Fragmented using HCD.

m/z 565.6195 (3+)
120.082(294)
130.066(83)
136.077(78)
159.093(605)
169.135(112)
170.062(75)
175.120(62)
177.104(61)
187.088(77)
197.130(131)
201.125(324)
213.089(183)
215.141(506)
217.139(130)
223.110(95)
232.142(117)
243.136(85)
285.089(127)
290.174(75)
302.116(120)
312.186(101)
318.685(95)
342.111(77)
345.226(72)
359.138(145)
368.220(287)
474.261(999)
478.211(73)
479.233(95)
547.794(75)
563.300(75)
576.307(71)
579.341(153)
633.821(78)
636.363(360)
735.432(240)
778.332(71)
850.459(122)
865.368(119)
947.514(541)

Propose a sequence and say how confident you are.
1. EIWDGFPDVGPHIGR | high, 99%

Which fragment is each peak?
mz,ion
474.261,y9(2+)
159.093,imm. W
947.514,y9
215.141,a2
636.363,y6
120.082,imm. F
368.220,y7(2+)
735.432,y7
213.089,int. PD
579.341,y5
359.138,int. WDG
850.459,y8
302.116,int. WD
232.142,y2
318.685,y6(2+)
243.136,b2
633.821,y12(2+)
290.174,y5(2+)
547.794,y10(2+)
345.226,y3
576.307,y11(2+)
175.120,y1

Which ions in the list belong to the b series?
b2.

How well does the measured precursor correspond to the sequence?
By calculation the m/z is 565.6144, which means an error of +9.1 ppm.

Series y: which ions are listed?
y1, y2, y3, y5, y6, y7, y8, y9, y10, y11 and y12.